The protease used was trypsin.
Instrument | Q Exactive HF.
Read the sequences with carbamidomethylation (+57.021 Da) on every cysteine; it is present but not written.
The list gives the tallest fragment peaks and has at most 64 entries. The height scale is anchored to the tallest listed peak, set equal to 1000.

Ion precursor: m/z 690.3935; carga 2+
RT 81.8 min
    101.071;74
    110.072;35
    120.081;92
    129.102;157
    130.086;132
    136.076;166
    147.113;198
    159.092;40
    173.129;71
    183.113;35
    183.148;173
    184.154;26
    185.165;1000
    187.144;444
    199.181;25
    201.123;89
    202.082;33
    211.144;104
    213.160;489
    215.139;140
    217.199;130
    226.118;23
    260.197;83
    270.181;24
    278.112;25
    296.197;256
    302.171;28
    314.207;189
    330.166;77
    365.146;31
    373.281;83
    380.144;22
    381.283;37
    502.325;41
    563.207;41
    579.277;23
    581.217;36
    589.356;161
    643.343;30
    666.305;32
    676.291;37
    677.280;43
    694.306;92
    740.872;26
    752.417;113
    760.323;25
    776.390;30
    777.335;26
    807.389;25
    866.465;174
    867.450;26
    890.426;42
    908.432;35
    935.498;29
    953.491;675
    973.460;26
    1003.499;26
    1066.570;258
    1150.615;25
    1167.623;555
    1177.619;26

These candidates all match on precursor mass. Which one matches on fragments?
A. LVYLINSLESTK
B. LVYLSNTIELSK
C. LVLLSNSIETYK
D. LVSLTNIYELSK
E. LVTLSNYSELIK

Answer: E
Series b and y, matched ions: 3 for A, 4 for B, 3 for C, 5 for D and 12 for E.

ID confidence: high, 99%
Marked peaks:
- 129.102: y1-H2O
- 130.086: y1-NH3
- 136.076: imm. Y
- 147.113: y1
- 173.129: internal VT-CO
- 183.113: internal VT-H2O
- 185.165: a2
- 187.144: internal TL-CO
- 201.123: internal VT
- 202.082: internal SN
- 213.160: b2
- 215.139: internal TL
- 260.197: y2
- 278.112: internal NY
- 296.197: b3-H2O
- 302.171: internal TLS
- 314.207: b3
- 330.166: internal SEL
- 365.146: internal SNY
- 373.281: y3
- 380.144: internal YSE
- 502.325: y4
- 589.356: y5
- 752.417: y6
- 866.465: y7
- 953.491: y8
- 1066.570: y9
- 1167.623: y10